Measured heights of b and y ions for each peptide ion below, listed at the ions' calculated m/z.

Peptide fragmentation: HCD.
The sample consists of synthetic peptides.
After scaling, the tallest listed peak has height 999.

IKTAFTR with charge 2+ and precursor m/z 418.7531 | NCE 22
175.119 = 15 y1; 242.186 = 222 b2; 276.167 = 6 y2;
343.234 = 31 b3; 362.211 = 265 y6^2+; 414.271 = 4 b4;
423.235 = 40 y3; 494.272 = 107 y4; 595.320 = 999 y5;
723.415 = 66 y6

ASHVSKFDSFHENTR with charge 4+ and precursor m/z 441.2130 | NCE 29
159.076 = 144 b2; 175.119 = 250 y1; 296.135 = 276 b3;
328.659 = 246 y5^2+; 379.203 = 292 b7^2+; 390.210 = 212 y3;
395.204 = 109 b4; 402.193 = 328 y6^2+; 415.200 = 134 b11^3+;
436.717 = 617 b8^2+; 445.709 = 507 y7^2+; 456.549 = 143 y11^3+;
458.214 = 139 b12^3+; 489.572 = 387 y12^3+; 503.223 = 999 y8^2+;
519.252 = 505 y4; 535.259 = 474 y13^3+; 564.269 = 508 y14^3+;
576.757 = 580 y9^2+; 656.311 = 176 y5; 684.321 = 165 y11^2+;
733.855 = 132 y12^2+

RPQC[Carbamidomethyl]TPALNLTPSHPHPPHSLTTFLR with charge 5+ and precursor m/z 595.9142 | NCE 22
175.119 = 17 y1; 191.614 = 14 b3^2+; 254.161 = 117 b2;
271.629 = 68 b4^2+; 322.153 = 275 b5^2+; 370.679 = 212 b6^2+;
382.220 = 97 b3; 406.198 = 330 b7^2+; 462.740 = 385 b8^2+;
468.258 = 28 y12^3+; 513.944 = 14 y13^3+; 519.761 = 270 b9^2+;
542.250 = 84 b4; 542.955 = 18 y14^3+; 575.306 = 699 y15^3+;
576.303 = 307 b10^2+; 584.827 = 446 y10^2+; 608.988 = 999 y16^3+;
626.827 = 88 b11^2+; 637.367 = 38 y5; 643.298 = 504 b5;
646.683 = 396 y17^3+; 684.697 = 991 y18^3+; 701.883 = 89 y12^2+;
713.694 = 13 b19^3+; 722.392 = 416 y19^3+; 742.704 = 18 b20^3+;
746.071 = 104 y20^3+; 770.413 = 34 y13^2+; 778.422 = 558 y21^3+;
811.388 = 520 b7; 837.483 = 26 y7; 862.455 = 282 y15^2+;
912.979 = 70 y16^2+; 924.472 = 101 b8; 969.521 = 19 y17^2+;
1038.515 = 48 b9